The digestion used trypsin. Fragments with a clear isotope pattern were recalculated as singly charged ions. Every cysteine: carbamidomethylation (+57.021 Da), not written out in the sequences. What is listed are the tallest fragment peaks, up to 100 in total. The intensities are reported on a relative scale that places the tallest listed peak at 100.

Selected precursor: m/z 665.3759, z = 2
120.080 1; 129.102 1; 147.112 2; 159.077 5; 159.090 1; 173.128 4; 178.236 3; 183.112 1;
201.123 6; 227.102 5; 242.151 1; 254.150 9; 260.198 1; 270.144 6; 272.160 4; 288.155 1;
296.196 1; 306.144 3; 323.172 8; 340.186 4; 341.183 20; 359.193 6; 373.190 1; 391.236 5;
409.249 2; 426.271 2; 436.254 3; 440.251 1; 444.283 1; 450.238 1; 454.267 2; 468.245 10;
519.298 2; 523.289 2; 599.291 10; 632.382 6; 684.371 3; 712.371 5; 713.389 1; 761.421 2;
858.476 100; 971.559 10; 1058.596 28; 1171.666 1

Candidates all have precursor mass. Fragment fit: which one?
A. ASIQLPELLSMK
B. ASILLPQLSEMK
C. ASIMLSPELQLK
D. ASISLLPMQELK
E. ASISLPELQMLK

E fits best. Matched ions (b and y): 5 for A, 5 for B, 6 for C, 9 for D and 13 for E.

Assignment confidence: 0.99
What each peak is:
m/z 129.102: y1-H2O
m/z 147.112: y1
m/z 159.077: b2
m/z 173.128: int SI-CO
m/z 183.112: int SI-H2O
m/z 201.123: int SI
m/z 227.102: int PE
m/z 242.151: int LQ
m/z 254.150: b3-H2O
m/z 260.198: y2
m/z 270.144: int SIS-H2O
m/z 272.160: b3
m/z 288.155: int SIS
m/z 340.186: int LPE
m/z 341.183: b4-H2O
m/z 359.193: b4
m/z 373.190: int LQM
m/z 391.236: y3
m/z 454.267: b5-H2O
m/z 468.245: int PELQ
m/z 519.298: y4
m/z 632.382: y5
m/z 712.371: int PELQML
m/z 761.421: y6
m/z 858.476: y7
m/z 971.559: y8
m/z 1058.596: y9
m/z 1171.666: y10